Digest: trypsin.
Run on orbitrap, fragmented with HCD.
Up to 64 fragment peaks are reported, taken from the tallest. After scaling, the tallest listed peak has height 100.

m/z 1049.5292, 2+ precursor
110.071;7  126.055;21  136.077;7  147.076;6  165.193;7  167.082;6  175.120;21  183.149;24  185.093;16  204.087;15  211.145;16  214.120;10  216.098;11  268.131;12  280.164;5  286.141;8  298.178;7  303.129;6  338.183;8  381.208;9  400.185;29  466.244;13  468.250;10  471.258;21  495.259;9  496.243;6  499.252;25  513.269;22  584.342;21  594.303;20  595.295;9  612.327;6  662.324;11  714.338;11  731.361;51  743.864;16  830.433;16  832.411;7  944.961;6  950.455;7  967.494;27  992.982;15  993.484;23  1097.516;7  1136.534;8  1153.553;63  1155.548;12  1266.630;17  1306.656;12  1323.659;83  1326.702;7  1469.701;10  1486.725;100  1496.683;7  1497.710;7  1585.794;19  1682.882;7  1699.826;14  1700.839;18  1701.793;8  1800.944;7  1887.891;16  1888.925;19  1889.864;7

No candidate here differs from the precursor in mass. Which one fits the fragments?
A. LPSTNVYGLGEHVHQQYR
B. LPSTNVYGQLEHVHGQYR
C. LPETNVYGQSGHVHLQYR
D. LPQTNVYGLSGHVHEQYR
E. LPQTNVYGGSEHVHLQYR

Pick A, LPSTNVYGLGEHVHQQYR. Matched b and y ions by option: 22 for A, 17 for B, 6 for C, 6 for D and 6 for E.

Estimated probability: 99%
What each peak is:
1486.73	y12
1323.66	y11
1153.55	y9
731.36	y5
400.19	PSTN internal
967.49	y7
499.25	PSTNV internal
183.15	a2
993.48	y17++ M+1
513.27	b5
584.34	a6
175.12	y1
594.30	y4
1585.79	y13
1700.84	y14 M+1
1266.63	y10
211.15	b2
830.43	y6
743.86	y12++
185.09	PS internal
1887.89	y16
992.98	y17++
1699.83	y14
466.24	y3
268.13	PST-H2O internal
662.32	y11++
216.10	TN internal
714.34	y5-NH3
214.12	NV internal
1469.70	y12-NH3
495.26	b5-H2O
381.21	b4-H2O
286.14	PST internal
1136.53	y9-NH3
338.18	y2
110.07	immonium H
136.08	immonium Y
832.41	b8
950.46	y7-NH3
298.18	b3
496.24	b5-NH3
303.13	STN internal
167.08	PS-H2O internal
612.33	b6
280.16	b3-H2O